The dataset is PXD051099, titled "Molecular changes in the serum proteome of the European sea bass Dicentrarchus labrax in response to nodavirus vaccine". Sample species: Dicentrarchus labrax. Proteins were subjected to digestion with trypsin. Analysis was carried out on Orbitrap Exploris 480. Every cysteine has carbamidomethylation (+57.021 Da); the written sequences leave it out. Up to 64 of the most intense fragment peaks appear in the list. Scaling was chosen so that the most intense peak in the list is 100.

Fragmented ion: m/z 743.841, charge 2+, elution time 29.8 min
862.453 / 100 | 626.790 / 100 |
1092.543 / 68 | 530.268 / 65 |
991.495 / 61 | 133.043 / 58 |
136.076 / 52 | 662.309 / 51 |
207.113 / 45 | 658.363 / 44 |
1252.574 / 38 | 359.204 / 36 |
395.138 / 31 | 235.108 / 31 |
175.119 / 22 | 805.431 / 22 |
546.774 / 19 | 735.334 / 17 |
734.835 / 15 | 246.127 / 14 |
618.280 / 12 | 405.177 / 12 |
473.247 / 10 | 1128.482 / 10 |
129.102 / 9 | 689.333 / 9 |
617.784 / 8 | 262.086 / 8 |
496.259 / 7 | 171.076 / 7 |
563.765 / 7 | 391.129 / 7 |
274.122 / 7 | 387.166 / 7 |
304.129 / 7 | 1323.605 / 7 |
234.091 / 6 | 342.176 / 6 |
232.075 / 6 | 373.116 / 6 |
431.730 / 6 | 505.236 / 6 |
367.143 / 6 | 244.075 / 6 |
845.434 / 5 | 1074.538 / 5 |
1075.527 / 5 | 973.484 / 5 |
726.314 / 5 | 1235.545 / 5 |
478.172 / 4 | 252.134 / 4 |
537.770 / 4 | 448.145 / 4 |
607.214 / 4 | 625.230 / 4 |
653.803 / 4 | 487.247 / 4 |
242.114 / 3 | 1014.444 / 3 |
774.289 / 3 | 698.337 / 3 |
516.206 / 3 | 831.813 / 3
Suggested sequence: YACTEGFKGNPSR
Probability correct: 99%
Modifications: only the fixed ones; Theoretical neutral mass: 1485.6671 Da; Intensity explained: 89%; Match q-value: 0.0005; Neutral mass: 1485.667 Da; Peptide ends: one end was not made by the enzyme
Labelled peaks:
862.453 / 100 "y8" | 626.790 / 100 "y11(2+)" |
1092.543 / 68 "y10" | 530.268 / 65 "y5" |
991.495 / 61 "y9" | 133.043 / 58 "imm(C(cam))" |
136.076 / 52 "imm(Y)" | 662.309 / 51 "y12(2+)" |
207.113 / 45 "a2" | 658.363 / 44 "y6" |
1252.574 / 38 "y11" | 359.204 / 36 "y3" |
395.138 / 31 "b3" | 235.108 / 31 "b2" |
175.119 / 22 "y1" | 805.431 / 22 "y7" |
546.774 / 19 "y10(2+)" | 735.334 / 17 "prec-NH3(2+)" |
734.835 / 15 "prec-H2O(2+)" | 246.127 / 14 "unknown" |
618.280 / 12 "y11-NH3(2+)" | 405.177 / 12 "unknown" |
473.247 / 10 "y4" | 1128.482 / 10 "b10" |
129.102 / 9 "unknown" | 689.333 / 9 "unknown" |
617.784 / 8 "y11-H2O(2+)" | 262.086 / 8 "int CT" |
496.259 / 7 "unknown" | 171.076 / 7 "unknown" |
563.765 / 7 "unknown" | 391.129 / 7 "int CTE" |
274.122 / 7 "unknown" | 387.166 / 7 "unknown" |
304.129 / 7 "unknown" | 1323.605 / 7 "y12" |
234.091 / 6 "int CT-CO" | 342.176 / 6 "y3-NH3" |
232.075 / 6 "int AC" | 373.116 / 6 "int CTE-H2O" |
431.730 / 6 "y8(2+)" | 505.236 / 6 "unknown" |
367.143 / 6 "a3" | 244.075 / 6 "int CT-H2O" |
845.434 / 5 "y8-NH3" | 1074.538 / 5 "y10-H2O" |
1075.527 / 5 "unknown" | 973.484 / 5 "y9-H2O" |
726.314 / 5 "unknown" | 1235.545 / 5 "y11-NH3" |
478.172 / 4 "b4-H2O" | 252.134 / 4 "unknown" |
537.770 / 4 "y10-H2O(2+)" | 448.145 / 4 "unknown" |
607.214 / 4 "b5-H2O" | 625.230 / 4 "b5" |
653.803 / 4 "unknown" | 487.247 / 4 "y9-H2O(2+)" |
242.114 / 3 "unknown" | 1014.444 / 3 "b9" |
774.289 / 3 "unknown" | 698.337 / 3 "unknown" |
516.206 / 3 "unknown" | 831.813 / 3 "unknown"